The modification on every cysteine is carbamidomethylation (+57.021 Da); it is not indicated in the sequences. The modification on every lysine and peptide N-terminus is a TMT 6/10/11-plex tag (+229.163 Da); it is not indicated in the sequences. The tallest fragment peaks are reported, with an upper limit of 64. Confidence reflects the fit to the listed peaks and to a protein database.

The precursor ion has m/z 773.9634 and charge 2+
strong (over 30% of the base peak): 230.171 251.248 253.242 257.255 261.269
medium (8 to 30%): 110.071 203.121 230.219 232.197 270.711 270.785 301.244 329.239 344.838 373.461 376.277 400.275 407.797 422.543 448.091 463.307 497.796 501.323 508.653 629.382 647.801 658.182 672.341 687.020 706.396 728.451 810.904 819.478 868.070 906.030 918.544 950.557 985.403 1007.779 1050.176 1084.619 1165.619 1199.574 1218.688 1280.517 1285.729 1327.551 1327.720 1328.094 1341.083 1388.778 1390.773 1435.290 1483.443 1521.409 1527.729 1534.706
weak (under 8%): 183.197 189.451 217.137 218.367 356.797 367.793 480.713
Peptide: VATQVLQDSK
P(correct): 99%
Monoisotopic mass: 1545.9132 Da | Mass error: -0.6 ppm | Intensity explained: 27% | Bonds covered: 8 of 9 | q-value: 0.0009 | Taxon: Mytilus galloprovincialis
Ions assigned: tag ion (230.171), a1 (301.244), b1 (329.239), y1 (376.277), b2 (400.275), y2 (463.307), b3 (501.323), b4 (629.382), y4 (706.396), b5 (728.451), y5 (819.478), y6 (918.544), b8 (1084.619), y9 (1218.688)

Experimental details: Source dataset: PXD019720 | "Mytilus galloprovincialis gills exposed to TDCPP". The material is from Mytilus galloprovincialis. Sample conditions: run type: fraction series; material: gills; mixed conditions: control, solvent control (acetone) and TDCPP 10 µg/L at 7 and 28 days; extract: high pH reversed-phase peptide fraction; fraction: fraction 5. The digestion used trypsin. Measured on LTQ Orbitrap Elite.